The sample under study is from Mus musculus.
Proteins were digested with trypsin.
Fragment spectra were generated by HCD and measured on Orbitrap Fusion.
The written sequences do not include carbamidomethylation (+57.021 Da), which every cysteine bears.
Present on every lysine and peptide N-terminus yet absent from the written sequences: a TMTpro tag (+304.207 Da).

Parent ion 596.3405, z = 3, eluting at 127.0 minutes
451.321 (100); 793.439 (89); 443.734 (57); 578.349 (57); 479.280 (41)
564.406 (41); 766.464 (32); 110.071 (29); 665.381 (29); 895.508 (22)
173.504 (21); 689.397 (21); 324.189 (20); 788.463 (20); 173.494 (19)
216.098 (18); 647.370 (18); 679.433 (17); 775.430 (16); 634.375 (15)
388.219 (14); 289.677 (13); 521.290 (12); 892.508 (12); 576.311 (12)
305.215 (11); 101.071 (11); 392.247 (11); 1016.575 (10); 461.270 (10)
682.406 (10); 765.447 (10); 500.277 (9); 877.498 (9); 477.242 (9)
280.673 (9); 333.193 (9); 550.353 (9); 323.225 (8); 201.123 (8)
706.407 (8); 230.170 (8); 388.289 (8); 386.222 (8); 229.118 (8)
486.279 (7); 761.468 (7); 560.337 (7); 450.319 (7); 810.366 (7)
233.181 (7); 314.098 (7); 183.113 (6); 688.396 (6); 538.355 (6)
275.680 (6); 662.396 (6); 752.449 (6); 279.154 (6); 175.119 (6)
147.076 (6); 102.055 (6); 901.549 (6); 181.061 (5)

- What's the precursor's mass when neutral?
  Applying (m/z − 1.00728) × 3 yields 1786.000 Da.

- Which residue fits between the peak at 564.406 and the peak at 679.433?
  Taking the difference yields 115.027, in agreement with aspartate (D), residue mass 115.027.

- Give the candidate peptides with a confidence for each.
  SSVSQVESDLK [99%]

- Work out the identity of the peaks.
  y1 (451.321), y2 (564.406), y3 (679.433), y4 (766.464), y5 (895.508), b1 (392.247), b2 (479.280), b3 (578.349), b4 (665.381), b5 (793.439), b6 (892.508), y5-H2O (877.498), b2-H2O (461.270), b3-H2O (560.337), b4-H2O (647.370), b5-H2O (775.430), a3 (550.353), a5 (765.447), internal VE-CO (201.123), internal SQ (216.098), internal VE (229.118), imm(Q) (101.071), imm(E) (102.055), intact tag (305.215)

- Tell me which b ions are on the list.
  b1, b2, b3, b4, b5 and b6.

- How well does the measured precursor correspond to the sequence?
  Against the calculated m/z of 596.3396, the error is +1.5 ppm.

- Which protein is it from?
  Cytoskeleton-associated protein 4 (Ckap4, Q8BMK4), residues 514 to 524.

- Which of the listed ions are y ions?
  y1, y2, y3, y4 and y5.